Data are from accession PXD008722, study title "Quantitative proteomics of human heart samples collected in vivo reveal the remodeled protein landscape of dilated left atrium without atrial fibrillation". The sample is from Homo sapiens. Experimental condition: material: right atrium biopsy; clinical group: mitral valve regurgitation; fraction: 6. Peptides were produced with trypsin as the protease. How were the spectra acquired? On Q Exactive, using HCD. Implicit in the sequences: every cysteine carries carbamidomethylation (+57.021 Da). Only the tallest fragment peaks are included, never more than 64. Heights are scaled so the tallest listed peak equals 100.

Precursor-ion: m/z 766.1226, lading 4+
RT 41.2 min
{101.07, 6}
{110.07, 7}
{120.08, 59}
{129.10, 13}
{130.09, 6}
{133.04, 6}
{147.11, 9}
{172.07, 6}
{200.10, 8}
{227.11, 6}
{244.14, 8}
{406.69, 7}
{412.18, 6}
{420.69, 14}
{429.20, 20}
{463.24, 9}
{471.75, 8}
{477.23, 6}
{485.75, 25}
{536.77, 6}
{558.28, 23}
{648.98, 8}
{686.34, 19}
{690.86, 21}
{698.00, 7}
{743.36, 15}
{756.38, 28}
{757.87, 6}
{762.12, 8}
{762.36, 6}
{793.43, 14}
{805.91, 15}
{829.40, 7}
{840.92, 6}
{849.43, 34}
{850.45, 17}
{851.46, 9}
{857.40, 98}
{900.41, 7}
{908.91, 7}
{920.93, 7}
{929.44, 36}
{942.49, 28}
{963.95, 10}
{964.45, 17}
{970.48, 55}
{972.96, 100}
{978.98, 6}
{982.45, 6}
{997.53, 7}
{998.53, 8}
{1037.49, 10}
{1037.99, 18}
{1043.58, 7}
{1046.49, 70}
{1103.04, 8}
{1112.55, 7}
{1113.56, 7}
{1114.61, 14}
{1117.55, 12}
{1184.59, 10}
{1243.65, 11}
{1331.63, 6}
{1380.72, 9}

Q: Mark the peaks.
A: y1 +K = 147.11, y6 = 793.43, y8 +LH = 1043.58, y9 +A = 1114.61, y10 +E = 1243.65, y11 +H = 1380.72, y11++ = 690.86, y12++ +M = 756.38, y13++ +V = 805.91, y14++ +S = 849.43, y15++ +C = 929.44, y16++ +S = 972.96, y16+++ = 648.98, y17++ +F = 1046.49, y17+++ = 698.00, y18++ +I = 1103.04, b2 +SR = 244.14, b4 +WQ = 558.28, b5 +Q = 686.34, b6 +G = 743.36, b7 +N = 857.40, b7++ = 429.20, b8 +I = 970.48, b8++ = 485.75, b9 +F = 1117.55, y1-H2O = 129.10, y1-NH3 = 130.09, y14-NH3++ = 840.92, y15-NH3++ = 920.93, y16-H2O++ = 963.95, y16-NH3++ = 964.45, y17-H2O++ = 1037.49, y17-NH3++ = 1037.99, b2-NH3 = 227.11, b7-NH3++ = 420.69, b8-NH3++ = 477.23, a7 = 829.40, a8 = 942.49, internal-GN = 172.07, immonium Q = 101.07, immonium H = 110.07, immonium F = 120.08, immonium C(cam) = 133.04

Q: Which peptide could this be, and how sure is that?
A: SRWQQGNIFSCSVMHEALHNRFTQK
How sure: 0.99
Runners-up: n/a

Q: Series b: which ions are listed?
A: b2, b4, b5, b6, b7, b8 and b9.